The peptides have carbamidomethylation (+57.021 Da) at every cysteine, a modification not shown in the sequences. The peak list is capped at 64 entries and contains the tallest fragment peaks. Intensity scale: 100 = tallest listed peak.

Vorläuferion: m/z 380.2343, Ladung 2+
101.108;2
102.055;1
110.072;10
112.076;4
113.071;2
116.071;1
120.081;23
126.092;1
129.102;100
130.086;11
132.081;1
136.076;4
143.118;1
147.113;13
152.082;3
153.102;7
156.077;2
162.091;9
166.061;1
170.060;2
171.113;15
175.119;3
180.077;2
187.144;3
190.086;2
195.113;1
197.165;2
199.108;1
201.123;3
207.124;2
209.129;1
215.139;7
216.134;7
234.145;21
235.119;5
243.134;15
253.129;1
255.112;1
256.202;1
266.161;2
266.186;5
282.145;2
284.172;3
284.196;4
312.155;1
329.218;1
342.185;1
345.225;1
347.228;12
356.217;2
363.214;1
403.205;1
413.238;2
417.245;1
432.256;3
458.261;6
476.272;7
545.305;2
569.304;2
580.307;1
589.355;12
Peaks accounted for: 147.11 = y(1) | 234.15 = y(2) | 347.23 = y(3) | 476.27 = y(4) | 589.36 = y(5) | 171.11 = b(2) | 284.20 = b(3) | 413.24 = b(4) | 129.10 = y(1)-H2O | 130.09 = y(1)-NH3 | 216.13 = y(2)-H2O | 329.22 = y(3)-H2O | 458.26 = y(4)-H2O | 153.10 = b(2)-H2O | 266.19 = b(3)-H2O | 143.12 = a(2) | 256.20 = a(3) | 356.22 = LEL internal | 101.11 = K immonium | 102.06 = E immonium
Best hit: LGLELSK 0.50 / IGLELSK 0.50
I/L variants: identical fragment masses.
Precursor neutral mass: 758.454 Da

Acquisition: Sampled organism(s): Equus caballus. Conditions of this sample: material: synovial fluid; extract: ProteoMiner depleted. The proteins were cleaved with trypsin. Acquisition instrument: Q Exactive.